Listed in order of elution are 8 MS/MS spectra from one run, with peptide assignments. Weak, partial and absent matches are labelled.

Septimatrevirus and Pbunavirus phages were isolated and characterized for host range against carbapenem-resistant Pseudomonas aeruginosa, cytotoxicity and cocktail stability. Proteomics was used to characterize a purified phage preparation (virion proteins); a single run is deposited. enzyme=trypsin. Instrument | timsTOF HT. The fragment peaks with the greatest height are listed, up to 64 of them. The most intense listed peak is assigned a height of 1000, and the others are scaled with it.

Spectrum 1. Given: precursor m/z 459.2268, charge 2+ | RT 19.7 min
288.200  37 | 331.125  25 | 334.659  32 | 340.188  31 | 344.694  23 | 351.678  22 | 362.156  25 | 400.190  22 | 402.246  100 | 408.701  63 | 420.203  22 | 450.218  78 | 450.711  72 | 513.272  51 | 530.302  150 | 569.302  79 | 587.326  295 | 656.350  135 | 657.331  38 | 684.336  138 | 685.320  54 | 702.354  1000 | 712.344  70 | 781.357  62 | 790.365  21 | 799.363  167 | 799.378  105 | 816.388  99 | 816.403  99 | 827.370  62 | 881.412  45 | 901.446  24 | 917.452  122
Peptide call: TNN(+0.98)GQNLR - 0.99
PTMs: deamidation on N3
Formula: C35H60N14O15
Explained intensity: 66%
Backbone bonds with an ion: 6 of 7
Measured neutral mass: 916.439 Da
Residues whose order the peaks leave open: L7-R8
What each peak is: 288.200 (y2), 331.125 (b3), 351.678 (y6^2), 400.190 (y7-NH3^2), 402.246 (y3), 408.701 (y7^2), 450.218 (p-H2O^2), 450.711 (p-NH3^2), 513.272 (y4-NH3), 530.302 (y4), 587.326 (y5), 685.320 (y6-NH3), 702.354 (y6), 799.363 (y7-NH3), 816.403 (y7)

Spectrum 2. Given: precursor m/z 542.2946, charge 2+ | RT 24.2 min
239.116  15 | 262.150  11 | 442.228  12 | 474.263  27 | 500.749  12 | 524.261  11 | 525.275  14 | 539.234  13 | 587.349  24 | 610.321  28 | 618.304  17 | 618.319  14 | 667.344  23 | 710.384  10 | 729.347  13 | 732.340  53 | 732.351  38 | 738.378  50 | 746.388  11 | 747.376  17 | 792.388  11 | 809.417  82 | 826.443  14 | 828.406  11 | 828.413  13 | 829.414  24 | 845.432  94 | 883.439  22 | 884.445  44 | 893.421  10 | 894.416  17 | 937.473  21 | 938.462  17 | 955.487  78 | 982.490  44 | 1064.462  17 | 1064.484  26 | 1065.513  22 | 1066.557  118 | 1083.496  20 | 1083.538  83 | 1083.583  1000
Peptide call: KAD(-18.01)EALGAAQK - 0.55; else KADE(-18.01)ALGAAQK - 0.30
Measured neutral mass: 1082.575 Da
What each peak is (best match): 474.263 (y5), 587.349 (y6), 610.321 (b6), 667.344 (b7), 710.384 (a8), 738.378 (b8), 792.388 (b9-NH3), 809.417 (b9), 884.445 (y9), 937.473 (b10), 938.462 (y10-NH3), 955.487 (y10), 1083.583 (p)

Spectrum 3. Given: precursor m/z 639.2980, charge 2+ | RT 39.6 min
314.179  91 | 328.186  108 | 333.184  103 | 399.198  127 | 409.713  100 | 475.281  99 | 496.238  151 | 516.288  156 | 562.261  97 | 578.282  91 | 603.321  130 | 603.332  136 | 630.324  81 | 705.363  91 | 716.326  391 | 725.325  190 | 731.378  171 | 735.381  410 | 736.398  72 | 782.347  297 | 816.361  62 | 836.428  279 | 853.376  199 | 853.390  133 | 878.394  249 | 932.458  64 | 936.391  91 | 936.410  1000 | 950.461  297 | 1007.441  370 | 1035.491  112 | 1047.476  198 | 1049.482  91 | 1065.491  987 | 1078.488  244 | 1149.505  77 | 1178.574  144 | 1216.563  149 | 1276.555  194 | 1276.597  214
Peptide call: GAAAAGYGYYADK - 0.99
PTMs: none
Formula: C58H80N14O19
Explained intensity: 33%
Backbone bonds with an ion: 7 of 12
Measured neutral mass: 1276.581 Da
Residues whose order the peaks leave open: G1-A2, G8-Y9, Y10-K13
What each peak is: 399.198 (b6), 496.238 (y4), 562.261 (b7), 716.326 (y6), 782.347 (b9), 936.410 (y8), 1007.441 (y9), 1078.488 (y10), 1149.505 (y11)

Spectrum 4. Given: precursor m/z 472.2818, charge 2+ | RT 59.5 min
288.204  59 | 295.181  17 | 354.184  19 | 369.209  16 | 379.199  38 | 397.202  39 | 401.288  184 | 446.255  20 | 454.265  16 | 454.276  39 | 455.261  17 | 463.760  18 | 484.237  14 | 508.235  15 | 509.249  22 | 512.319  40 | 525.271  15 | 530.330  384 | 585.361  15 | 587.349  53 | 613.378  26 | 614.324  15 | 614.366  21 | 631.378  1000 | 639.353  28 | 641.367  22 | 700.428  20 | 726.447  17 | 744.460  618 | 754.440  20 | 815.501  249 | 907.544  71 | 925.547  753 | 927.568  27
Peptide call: QAITELLR - 0.99
PTMs: none
Formula: C41H74N12O13
Explained intensity: 66%
Backbone bonds with an ion: 6 of 7
Measured neutral mass: 942.549 Da
Residues whose order the peaks leave open: L7-R8
What each peak is: 288.204 (y2), 295.181 (b3-H2O), 401.288 (y3), 512.319 (y4-H2O), 525.271 (b5-H2O), 530.330 (y4), 631.378 (y5), 726.447 (y6-H2O), 744.460 (y6), 815.501 (y7)

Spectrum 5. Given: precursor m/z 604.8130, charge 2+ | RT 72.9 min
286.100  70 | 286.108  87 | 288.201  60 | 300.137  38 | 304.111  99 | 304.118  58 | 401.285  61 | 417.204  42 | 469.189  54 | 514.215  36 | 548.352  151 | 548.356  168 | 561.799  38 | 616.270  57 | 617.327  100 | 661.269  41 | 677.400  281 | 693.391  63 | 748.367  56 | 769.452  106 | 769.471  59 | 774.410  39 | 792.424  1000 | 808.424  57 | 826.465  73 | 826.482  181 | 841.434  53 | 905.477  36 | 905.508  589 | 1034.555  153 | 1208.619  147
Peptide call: none found
Measured neutral mass: 1207.611 Da

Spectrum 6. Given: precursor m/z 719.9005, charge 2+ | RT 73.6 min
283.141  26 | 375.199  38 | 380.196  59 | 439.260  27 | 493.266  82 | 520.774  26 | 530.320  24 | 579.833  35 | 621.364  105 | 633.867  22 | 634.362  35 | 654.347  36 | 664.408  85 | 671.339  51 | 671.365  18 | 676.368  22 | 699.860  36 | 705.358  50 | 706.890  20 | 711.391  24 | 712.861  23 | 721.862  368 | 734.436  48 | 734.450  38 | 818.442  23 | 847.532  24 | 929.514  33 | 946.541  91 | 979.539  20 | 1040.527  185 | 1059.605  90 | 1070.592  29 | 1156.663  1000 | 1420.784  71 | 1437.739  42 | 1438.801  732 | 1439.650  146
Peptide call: GPQPPDILKPTYI - 0.99
PTMs: none
Formula: C68H107N15O19
Explained intensity: 68%
Backbone bonds with an ion: 7 of 12
Measured neutral mass: 1437.786 Da
Residues whose order the peaks leave open: G1-Q3, P5-D6, P10-Y12
What each peak is: 283.141 (b3), 380.196 (b4), 493.266 (y4), 621.364 (y5), 633.867 (y11-H2O^2), 634.362 (y11-NH3^2), 654.347 (b12^2), 664.408 (int. PPDILK), 705.358 (b7), 711.391 (p-NH3^2), 734.450 (y6), 818.442 (b8), 847.532 (y7), 929.514 (b9-NH3), 946.541 (b9), 1059.605 (y9), 1156.663 (y10), 1438.801 (p)

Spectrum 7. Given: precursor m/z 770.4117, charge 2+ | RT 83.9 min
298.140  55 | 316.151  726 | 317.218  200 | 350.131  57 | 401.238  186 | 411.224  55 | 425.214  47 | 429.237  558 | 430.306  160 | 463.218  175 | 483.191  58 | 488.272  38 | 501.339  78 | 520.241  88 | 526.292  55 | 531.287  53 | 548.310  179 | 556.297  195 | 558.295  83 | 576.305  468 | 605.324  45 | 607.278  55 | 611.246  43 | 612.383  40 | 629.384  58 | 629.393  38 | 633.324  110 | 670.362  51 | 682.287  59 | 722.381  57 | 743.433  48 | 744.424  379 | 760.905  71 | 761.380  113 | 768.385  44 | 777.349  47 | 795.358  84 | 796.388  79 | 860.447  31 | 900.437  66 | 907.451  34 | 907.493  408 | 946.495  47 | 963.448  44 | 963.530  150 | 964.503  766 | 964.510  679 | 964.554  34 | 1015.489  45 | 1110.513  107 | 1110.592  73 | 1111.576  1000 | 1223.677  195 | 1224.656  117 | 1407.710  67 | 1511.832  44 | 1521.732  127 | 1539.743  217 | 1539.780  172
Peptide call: SDLLFGYN(+0.98)QAILGK - 0.95
PTMs: deamidation on N8
Formula: C71H110N16O22
Explained intensity: 63%
Backbone bonds with an ion: 9 of 13
Measured neutral mass: 1538.809 Da
Residues whose order the peaks leave open: S1-L3, L12-K14
What each peak is: 298.140 (b3-H2O), 316.151 (b3), 317.218 (y3), 401.238 (a4), 411.224 (b4-H2O), 429.237 (b4), 430.306 (y4), 483.191 (int. FGYN(+0.98)), 501.339 (y5), 548.310 (a5), 556.297 (y10^2), 558.295 (b5-H2O), 576.305 (b5), 629.393 (y6), 633.324 (b6), 744.424 (y7), 796.388 (b7), 907.493 (y8), 964.510 (y9), 1110.513 (b10), 1111.576 (y10), 1224.656 (y11)

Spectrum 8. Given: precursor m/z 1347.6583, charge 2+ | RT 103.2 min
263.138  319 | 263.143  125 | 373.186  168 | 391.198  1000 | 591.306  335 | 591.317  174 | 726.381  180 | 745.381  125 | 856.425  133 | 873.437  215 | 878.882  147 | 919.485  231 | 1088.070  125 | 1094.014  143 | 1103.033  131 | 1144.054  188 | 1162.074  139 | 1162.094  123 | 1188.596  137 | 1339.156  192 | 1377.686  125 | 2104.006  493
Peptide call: LEQQNLFSLDEAMQQATGVTVQPF - 0.90
PTMs: none
Formula: C118H184N30O40S
Explained intensity: 68%
Backbone bonds with an ion: 8 of 23
Measured neutral mass: 2693.302 Da
Residues whose order the peaks leave open: L1-L6, S8-D10, A12-Q15, A16-V19, T20-V21, P23-F24
What each peak is: 263.138 (y2), 373.186 (y3-H2O), 391.198 (y3), 591.317 (y5), 726.381 (b6), 856.425 (b7-NH3), 873.437 (b7), 919.485 (y9), 1188.596 (b10), 1339.156 (p-NH3^2), 1377.686 (y13), 2104.006 (b19)